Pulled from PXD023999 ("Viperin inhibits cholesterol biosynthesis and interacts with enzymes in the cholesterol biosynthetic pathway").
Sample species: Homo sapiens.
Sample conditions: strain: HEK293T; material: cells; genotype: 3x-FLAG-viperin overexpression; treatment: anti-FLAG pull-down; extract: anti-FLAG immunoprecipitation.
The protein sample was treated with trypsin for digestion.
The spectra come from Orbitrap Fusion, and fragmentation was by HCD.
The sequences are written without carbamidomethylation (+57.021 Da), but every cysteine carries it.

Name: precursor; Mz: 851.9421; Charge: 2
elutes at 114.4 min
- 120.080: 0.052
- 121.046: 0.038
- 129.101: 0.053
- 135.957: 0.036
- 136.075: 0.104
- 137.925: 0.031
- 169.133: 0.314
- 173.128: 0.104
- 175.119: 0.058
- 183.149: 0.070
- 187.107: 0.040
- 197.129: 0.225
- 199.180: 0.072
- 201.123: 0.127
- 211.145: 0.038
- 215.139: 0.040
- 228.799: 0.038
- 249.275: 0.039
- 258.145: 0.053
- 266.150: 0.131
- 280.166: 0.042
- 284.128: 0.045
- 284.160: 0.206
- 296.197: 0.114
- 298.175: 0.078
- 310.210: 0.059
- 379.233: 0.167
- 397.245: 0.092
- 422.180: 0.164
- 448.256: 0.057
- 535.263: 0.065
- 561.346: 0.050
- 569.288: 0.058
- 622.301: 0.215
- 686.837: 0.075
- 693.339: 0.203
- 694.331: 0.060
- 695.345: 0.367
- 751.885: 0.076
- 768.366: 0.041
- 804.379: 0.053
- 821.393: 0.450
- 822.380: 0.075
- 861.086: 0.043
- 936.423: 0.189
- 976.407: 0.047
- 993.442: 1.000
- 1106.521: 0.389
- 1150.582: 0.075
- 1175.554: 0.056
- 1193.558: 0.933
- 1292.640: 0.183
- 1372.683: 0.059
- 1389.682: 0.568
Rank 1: LSLPVSLGDQASISCR
Estimated confidence: high
Mods: only the fixed ones
Formula: C71H123N21O25S
Matched intensity: 85%
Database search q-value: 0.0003
Precursor neutral mass: 1701.870 Da
Residues whose order the peaks leave open: L1-S2, S14-C15
Annotated peaks:
- 120.080: 0.052 = n/a
- 121.046: 0.038 = n/a
- 129.101: 0.053 = n/a
- 135.957: 0.036 = n/a
- 136.075: 0.104 = n/a
- 137.925: 0.031 = n/a
- 169.133: 0.314 = internal PV-CO
- 173.128: 0.104 = a2
- 175.119: 0.058 = y1
- 183.149: 0.070 = internal LP-CO
- 187.107: 0.040 = internal VS
- 197.129: 0.225 = internal PV
- 199.180: 0.072 = n/a
- 201.123: 0.127 = b2
- 211.145: 0.038 = internal LP
- 215.139: 0.040 = n/a
- 228.799: 0.038 = n/a
- 249.275: 0.039 = n/a
- 258.145: 0.053 = internal SLG
- 266.150: 0.131 = internal PVS-H2O
- 280.166: 0.042 = internal SLP-H2O
- 284.128: 0.045 = n/a
- 284.160: 0.206 = internal PVS
- 296.197: 0.114 = b3-H2O
- 298.175: 0.078 = internal SLP
- 310.210: 0.059 = internal LPV
- 379.233: 0.167 = n/a
- 397.245: 0.092 = internal SLPV
- 422.180: 0.164 = y3
- 448.256: 0.057 = n/a
- 535.263: 0.065 = y4
- 561.346: 0.050 = n/a
- 569.288: 0.058 = n/a
- 622.301: 0.215 = y5
- 686.837: 0.075 = y13-NH3 2+
- 693.339: 0.203 = y6
- 694.331: 0.060 = n/a
- 695.345: 0.367 = y13 2+
- 751.885: 0.076 = y14 2+
- 768.366: 0.041 = n/a
- 804.379: 0.053 = y7-NH3
- 821.393: 0.450 = y7
- 822.380: 0.075 = n/a
- 861.086: 0.043 = n/a
- 936.423: 0.189 = y8
- 976.407: 0.047 = y9-NH3
- 993.442: 1.000 = y9
- 1106.521: 0.389 = y10
- 1150.582: 0.075 = n/a
- 1175.554: 0.056 = y11-H2O
- 1193.558: 0.933 = y11
- 1292.640: 0.183 = y12
- 1372.683: 0.059 = n/a
- 1389.682: 0.568 = y13